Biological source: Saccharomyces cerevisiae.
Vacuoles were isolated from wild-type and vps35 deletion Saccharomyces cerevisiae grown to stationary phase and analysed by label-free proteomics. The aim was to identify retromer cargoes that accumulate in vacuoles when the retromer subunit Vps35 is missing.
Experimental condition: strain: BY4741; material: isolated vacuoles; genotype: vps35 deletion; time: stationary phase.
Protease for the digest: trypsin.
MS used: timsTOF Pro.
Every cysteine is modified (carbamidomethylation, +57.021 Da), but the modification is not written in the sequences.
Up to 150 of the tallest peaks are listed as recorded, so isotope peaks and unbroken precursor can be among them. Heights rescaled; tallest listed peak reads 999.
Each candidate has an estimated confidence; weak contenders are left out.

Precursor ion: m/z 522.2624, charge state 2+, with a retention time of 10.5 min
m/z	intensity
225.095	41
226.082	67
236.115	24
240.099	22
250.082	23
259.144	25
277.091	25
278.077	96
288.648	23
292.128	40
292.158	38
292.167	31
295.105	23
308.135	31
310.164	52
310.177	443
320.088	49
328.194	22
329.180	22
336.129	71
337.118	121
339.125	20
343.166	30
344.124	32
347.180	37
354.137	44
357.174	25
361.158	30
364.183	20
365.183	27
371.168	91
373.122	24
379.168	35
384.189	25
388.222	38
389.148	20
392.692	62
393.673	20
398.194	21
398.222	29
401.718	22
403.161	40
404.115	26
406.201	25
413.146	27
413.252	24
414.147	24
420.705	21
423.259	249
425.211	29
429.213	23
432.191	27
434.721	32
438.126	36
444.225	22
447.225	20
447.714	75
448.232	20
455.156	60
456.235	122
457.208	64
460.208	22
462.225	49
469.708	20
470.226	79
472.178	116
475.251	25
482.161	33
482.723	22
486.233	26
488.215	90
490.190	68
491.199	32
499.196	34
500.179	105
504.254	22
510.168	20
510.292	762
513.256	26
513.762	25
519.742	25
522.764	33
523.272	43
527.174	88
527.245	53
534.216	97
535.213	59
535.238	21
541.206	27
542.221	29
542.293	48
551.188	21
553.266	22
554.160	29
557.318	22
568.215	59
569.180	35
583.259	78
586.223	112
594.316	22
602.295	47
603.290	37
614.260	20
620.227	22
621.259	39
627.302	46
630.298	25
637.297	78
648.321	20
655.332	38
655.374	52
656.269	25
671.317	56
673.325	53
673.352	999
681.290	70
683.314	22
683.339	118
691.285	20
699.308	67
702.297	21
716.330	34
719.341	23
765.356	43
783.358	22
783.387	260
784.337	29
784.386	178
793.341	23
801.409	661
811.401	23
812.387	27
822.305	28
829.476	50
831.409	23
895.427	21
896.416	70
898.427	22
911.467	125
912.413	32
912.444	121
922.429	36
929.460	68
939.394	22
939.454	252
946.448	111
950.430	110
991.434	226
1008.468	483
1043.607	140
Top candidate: NQQYSLYK, probability 99%
Chemical formula: C47H70N12O15
Calculated mass: 1042.5084 Da
Source protein: GDP-Man:Man(3)GlcNAc(2)-PP-Dol alpha-1,2-mannosyltransferase (ALG11, P53954)
Species: Saccharomyces cerevisiae
Measured neutral mass: 1042.510 Da
Assignments: 225.095 b2-H2O, 226.082 b2-NH3, 292.128 QY internal, 292.167 y2-H2O, 310.177 y2, 343.166 a3, 354.137 b3-NH3, 364.183 YSL internal, 371.168 b3, 392.692 y6-NH3²⁺, 423.259 y3, 456.235 y7-H2O²⁺, 510.292 y4, 513.256 p-H2O²⁺, 513.762 p-H2O²⁺ M+1, 527.245 YSLY internal, 621.259 b5, 655.332 y5-H2O, 673.352 y5, 716.330 b6-H2O, 783.387 y6-H2O, 784.386 y6-H2O M+1, 801.409 y6, 911.467 y7-H2O, 912.444 y7-NH3, 929.460 y7